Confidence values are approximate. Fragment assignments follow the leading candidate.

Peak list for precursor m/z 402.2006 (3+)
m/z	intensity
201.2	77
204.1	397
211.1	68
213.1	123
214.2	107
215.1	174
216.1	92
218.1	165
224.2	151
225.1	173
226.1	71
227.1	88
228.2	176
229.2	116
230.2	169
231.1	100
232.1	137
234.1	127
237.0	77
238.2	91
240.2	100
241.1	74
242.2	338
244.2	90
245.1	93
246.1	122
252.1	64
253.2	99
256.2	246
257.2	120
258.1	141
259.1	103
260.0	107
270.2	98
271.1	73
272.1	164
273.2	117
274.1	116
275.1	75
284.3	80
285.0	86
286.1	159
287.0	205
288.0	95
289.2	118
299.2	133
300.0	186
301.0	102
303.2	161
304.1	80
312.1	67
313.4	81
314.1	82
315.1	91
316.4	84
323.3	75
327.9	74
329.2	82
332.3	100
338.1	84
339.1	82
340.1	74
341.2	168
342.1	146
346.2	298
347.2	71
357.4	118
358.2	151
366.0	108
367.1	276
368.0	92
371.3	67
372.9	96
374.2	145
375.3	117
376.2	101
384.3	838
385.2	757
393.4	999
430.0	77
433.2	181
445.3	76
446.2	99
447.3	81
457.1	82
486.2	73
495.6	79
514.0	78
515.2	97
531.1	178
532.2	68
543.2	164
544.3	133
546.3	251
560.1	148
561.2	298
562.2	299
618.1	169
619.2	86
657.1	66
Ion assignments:
* 232.1 = y2
* 346.2 = y3
* 495.6 = y9++
* 215.1 = b2
* 371.3 = b3
* 486.2 = b4
First choice: TIRDGMGQNGR (prob. 0.90)
Monoisotopic mass: 1203.5779 Da; Precursor error: +1.8 ppm; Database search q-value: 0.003; Organism: Bacillus subtilis; Neutral mass: 1203.580 Da; Residues the ladder does not order: T1-I2, G5-Q8, G10-R11

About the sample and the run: In terms of species, the sample is from Bacillus subtilis subsp. subtilis NCIB 3610 = ATCC 6051 = DSM 10. The sample: strain: NCIB 3610; material: pellicle biofilm cells; time: 32 h. Digestion: trypsin. Fragmentation technique: HCD. Low-resolution MS/MS; allow 0.5 m/z on fragment masses.